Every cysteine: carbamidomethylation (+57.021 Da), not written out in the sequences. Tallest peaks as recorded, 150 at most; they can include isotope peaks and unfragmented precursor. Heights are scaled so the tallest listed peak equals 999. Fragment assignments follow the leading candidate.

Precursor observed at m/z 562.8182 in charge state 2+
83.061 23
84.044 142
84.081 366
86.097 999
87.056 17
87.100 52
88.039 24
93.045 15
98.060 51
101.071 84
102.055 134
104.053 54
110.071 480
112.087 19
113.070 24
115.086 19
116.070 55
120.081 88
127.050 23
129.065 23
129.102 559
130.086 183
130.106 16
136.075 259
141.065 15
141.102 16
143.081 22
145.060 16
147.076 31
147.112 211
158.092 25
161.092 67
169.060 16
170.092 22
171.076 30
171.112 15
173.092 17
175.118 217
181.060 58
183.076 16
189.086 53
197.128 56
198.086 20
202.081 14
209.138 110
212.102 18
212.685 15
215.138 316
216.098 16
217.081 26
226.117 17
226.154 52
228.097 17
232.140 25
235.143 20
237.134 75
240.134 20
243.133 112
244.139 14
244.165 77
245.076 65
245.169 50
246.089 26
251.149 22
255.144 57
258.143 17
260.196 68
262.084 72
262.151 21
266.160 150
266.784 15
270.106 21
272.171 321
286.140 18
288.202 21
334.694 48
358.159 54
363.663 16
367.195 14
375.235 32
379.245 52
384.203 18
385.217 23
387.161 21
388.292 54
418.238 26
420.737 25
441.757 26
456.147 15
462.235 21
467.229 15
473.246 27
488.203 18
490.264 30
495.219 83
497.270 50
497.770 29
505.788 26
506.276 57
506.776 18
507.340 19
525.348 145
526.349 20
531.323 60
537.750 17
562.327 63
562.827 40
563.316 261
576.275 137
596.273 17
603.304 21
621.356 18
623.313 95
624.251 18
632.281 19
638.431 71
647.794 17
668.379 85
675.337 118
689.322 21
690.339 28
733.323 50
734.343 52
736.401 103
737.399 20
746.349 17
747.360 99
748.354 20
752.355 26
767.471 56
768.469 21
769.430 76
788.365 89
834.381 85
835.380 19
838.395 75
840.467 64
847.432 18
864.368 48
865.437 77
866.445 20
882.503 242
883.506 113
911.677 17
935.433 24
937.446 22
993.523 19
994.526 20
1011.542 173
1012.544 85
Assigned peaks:
| m/z | ion |
|---|---|
| 147.112 | y1 +K |
| 260.196 | y2 +L |
| 388.292 | y3 +K |
| 525.348 | y4 +H |
| 638.431 | y5 +I |
| 767.471 | y6 +E |
| 882.503 | y7 +D |
| 441.757 | y7²⁺ |
| 1011.542 | y8 +E |
| 506.276 | y8²⁺ |
| 243.133 | b2 +IE |
| 358.159 | b3 +D |
| 865.437 | b7 |
| 129.102 | y1-H2O |
| 130.086 | y1-NH3 |
| 507.340 | y4-H2O |
| 375.235 | y6-H2O²⁺ |
| 993.523 | y8-H2O |
| 994.526 | y8-NH3 |
| 497.270 | y8-H2O²⁺ |
| 847.432 | b7-H2O |
| 215.138 | a2 |
| 379.245 | int IHK |
| 495.219 | int DEIH |
| 84.044 | immonium E-H2O |
| 84.081 | immonium K-NH3 |
| 86.097 | immonium L/I |
| 88.039 | immonium D |
| 102.055 | immonium E |
| 110.071 | immonium H |
| 87.100 | immonium L/I 13C |
| 130.106 | y1-H2O 13C |
| 244.139 | b2 13C |
| 497.770 | y8-H2O²⁺ 13C |
| 506.776 | y8²⁺ 13C |
| 526.349 | y4 13C |
| 768.469 | y6 13C |
| 866.445 | b7 13C |
| 883.506 | y7 13C |
| 1012.544 | y8 13C |
Top candidate: IEDEIHKLK 0.99
Modifications: none
Monoisotopic mass: 1123.6237 Da
Cleavages seen: 8 of 8
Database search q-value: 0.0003
Species: Mytilus edulis
Observed mass: 1123.622 Da

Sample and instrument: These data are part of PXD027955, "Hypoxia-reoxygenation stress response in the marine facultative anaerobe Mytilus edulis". The sample was prepared from Mytilus edulis. Sample conditions: material: digestive gland mitochondria; extract: phosphoprotein enrichment; treatment: hypoxia-reoxygenation (10 min anoxia, 15 min reoxygenation). Proteolysis: trypsin. The spectra were recorded on Q Exactive.